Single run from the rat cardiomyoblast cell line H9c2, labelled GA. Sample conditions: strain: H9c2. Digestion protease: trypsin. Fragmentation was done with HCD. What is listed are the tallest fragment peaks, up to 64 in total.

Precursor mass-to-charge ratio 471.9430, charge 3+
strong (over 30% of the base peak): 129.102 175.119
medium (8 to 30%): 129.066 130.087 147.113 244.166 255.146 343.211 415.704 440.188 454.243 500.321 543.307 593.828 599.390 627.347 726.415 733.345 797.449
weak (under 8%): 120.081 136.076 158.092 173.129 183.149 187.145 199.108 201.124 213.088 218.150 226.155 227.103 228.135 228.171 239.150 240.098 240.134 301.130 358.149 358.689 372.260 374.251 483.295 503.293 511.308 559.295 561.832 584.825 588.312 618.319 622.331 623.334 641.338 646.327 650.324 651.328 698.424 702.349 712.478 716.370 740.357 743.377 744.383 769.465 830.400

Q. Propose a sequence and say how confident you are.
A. VKTPEM[+15.9949]IVQKPK
Posterior probability: 0.99

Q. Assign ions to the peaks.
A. 129.10 = y1-H2O+ | 244.17 = y2+ | 147.11 = y1+ | 543.31 = y9++ | 130.09 = y1-NH3+ | 599.39 = y5+ | 593.83 = y10++ | 500.32 = y4+ | 228.17 = b2+ | 511.31 = y9-CH4SO++ | 712.48 = y6+ | 226.16 = y2-H2O+ | 561.83 = y10-CH4SO++ | 372.26 = y3+ | 483.30 = y4-NH3+ | 702.35 = b6+ | 584.83 = y10-H2O++

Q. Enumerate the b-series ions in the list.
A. b2 and b6.

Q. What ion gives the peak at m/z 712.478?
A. m/z 712.478 is y6+: the last 6 residues (IVQKPK), charge 1+.